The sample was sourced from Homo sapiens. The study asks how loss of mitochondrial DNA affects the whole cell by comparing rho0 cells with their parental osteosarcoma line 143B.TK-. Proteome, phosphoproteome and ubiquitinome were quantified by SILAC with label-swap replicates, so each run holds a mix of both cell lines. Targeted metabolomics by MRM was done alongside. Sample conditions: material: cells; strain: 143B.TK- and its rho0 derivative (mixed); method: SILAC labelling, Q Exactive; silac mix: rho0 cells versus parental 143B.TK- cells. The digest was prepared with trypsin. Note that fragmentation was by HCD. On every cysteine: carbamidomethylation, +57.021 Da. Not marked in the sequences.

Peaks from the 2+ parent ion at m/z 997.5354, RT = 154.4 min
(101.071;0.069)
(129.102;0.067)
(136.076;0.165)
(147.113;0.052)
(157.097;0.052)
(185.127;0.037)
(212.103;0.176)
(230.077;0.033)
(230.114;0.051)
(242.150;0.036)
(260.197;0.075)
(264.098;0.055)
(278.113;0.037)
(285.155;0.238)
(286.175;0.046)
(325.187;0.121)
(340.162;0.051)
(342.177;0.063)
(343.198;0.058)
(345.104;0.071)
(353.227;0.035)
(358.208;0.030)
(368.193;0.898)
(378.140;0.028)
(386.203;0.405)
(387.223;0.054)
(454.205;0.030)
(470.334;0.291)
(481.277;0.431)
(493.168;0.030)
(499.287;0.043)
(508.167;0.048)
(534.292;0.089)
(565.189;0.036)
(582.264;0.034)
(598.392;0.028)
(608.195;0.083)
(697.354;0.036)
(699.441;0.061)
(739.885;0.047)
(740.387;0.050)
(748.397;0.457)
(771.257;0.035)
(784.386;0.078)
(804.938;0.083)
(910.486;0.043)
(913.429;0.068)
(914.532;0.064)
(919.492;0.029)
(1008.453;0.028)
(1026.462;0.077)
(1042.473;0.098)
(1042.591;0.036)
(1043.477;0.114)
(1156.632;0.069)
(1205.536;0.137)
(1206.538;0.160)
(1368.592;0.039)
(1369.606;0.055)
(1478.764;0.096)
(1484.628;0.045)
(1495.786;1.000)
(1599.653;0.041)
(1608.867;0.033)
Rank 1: (carb)-IQTLPNQNQSQTQPLLK
Match confidence: secure, 99%
Could also be: none found
Elemental formula: C85H144N26O29
Calculated mass: 1993.0593 Da
Precursor mass error: -1.5 ppm
Explained intensity: 73%
From protein: Cell division cycle and apoptosis regulator protein 1 (CCAR1, Q8IX12)
Residues the ladder does not order: P5-Q7, S10-Q11, P14-L15
Identified fragments:
mz,ion
101.071,Q immonium
129.102,a1
147.113,y1
157.097,b1
212.103,int(PN)
230.114,int(QT)
260.197,y2
285.155,b2
325.187,int(LPN)
340.162,int(PNQ)
343.198,int(QTL)
358.208,a3
368.193,b3-H2O
386.203,b3
454.205,int(PNQN)
470.334,y4
481.277,b4-H2O
499.287,b4
582.264,int(PNQNQ)
598.392,y5
699.441,y6
739.885,y13-NH3²⁺
740.387,y13-NH3²⁺ M+1
748.397,y13²⁺
804.938,y14²⁺
910.486,y16-H2O²⁺
914.532,y8
919.492,y16²⁺
1042.591,y9
1156.632,y10
1478.764,y13-NH3
1495.786,y13
1608.867,y14